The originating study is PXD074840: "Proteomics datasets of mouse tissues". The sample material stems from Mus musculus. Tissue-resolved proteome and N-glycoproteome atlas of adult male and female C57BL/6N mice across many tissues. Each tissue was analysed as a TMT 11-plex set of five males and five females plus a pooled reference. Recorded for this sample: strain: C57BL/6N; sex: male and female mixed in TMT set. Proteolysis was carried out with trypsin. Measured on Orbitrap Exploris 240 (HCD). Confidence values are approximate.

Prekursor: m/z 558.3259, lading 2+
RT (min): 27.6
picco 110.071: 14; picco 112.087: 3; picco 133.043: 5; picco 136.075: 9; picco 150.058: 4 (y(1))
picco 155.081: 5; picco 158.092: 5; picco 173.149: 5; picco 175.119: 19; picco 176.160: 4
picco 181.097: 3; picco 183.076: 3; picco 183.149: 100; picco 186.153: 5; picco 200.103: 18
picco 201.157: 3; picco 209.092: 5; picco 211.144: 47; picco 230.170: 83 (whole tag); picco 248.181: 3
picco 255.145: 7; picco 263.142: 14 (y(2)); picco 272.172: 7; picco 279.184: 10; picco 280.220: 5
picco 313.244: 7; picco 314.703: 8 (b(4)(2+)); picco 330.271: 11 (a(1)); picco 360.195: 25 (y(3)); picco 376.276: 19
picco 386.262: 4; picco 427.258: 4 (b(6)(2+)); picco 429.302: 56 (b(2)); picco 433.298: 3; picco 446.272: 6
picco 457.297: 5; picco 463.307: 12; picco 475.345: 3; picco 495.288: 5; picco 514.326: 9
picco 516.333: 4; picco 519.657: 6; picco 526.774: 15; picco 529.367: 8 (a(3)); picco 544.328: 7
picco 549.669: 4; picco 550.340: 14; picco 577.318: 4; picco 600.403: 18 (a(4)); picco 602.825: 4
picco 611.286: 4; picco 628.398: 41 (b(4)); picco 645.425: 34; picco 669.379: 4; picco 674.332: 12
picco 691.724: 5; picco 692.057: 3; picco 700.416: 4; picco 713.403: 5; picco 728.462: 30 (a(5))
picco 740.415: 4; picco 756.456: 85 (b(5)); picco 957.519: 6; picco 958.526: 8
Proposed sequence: K[TMT6plex]AQAQPIM (prob. 0.50)
Precursor neutral mass: 1114.637 Da